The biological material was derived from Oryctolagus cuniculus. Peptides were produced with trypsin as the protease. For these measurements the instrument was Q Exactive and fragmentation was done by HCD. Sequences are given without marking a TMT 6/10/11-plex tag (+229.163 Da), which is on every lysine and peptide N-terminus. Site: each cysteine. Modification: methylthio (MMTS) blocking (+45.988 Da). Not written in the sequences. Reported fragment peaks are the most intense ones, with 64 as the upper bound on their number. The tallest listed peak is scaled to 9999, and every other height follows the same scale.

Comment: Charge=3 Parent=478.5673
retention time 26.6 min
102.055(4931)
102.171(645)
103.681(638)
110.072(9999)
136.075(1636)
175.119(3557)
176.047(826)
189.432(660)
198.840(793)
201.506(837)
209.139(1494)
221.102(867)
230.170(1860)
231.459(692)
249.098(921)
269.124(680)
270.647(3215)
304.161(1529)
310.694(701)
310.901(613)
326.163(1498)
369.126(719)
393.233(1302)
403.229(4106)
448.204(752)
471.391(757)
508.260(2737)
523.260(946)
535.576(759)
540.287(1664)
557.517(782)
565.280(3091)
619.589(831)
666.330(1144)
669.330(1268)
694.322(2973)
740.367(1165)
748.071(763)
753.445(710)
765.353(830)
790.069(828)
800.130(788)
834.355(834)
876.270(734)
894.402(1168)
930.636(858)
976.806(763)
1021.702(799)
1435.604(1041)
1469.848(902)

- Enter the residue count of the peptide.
  It contains 10 residues.

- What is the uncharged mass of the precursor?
  Take the m/z, subtract 1.00728, multiply what remains by 3, and you get 1432.680 Da.

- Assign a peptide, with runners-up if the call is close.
  YN(deam)GEAEHVER, confident, 99%

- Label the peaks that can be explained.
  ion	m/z
immonium E	102.055
immonium H	110.072
immonium Y	136.075
y1	175.119
whole tag	230.170
y4++	270.647
y2	304.161
y5-H2O++	326.163
b1	393.233
y3	403.229
b2	508.260
y4-NH3	523.260
y4	540.287
b3	565.280
a4	666.330
y5	669.330
b4	694.322
y6	740.367
b5	765.353
b6	894.402

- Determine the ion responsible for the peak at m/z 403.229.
  m/z 403.229 is assigned as y3, that is, the last 3 residues (VER), charge 1+.

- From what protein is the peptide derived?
  Delta(14)-sterol reductase LBR (LBR, G1SCZ4), residues 139 to 148.